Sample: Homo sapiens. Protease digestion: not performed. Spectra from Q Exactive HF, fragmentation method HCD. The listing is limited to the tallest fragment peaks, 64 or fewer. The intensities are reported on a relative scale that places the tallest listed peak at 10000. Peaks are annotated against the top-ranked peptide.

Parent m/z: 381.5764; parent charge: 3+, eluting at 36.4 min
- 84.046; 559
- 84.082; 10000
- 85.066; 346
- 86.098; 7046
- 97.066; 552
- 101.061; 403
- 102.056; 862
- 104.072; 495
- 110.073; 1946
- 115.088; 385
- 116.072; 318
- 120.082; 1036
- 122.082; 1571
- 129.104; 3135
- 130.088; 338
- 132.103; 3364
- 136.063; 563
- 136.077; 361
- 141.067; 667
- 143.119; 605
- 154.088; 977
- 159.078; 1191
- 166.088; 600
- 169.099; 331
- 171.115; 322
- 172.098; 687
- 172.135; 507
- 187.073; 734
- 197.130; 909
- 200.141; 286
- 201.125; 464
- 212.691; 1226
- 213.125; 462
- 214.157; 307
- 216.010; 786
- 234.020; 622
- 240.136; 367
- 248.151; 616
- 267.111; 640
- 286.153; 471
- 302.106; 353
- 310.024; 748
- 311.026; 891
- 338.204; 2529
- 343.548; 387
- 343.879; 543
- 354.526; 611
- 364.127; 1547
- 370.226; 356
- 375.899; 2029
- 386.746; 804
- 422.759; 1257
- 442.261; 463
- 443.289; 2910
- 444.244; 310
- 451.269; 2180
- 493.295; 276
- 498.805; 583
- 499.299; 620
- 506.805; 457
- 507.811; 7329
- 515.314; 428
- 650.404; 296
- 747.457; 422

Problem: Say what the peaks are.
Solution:
132.10 y1
650.40 y5
747.46 y6
422.76 y7 2+
507.81 y9 2+
200.14 b2
498.81 y9-H2O 2+
499.30 y9-NH3 2+
375.90 p-NH3 3+
84.08 imm K-NH3
86.10 imm L/I
120.08 imm F

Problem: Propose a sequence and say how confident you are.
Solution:
1) KAVPPSKRFL (0.99)

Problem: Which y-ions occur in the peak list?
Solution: y1, y5, y6, y7 and y9.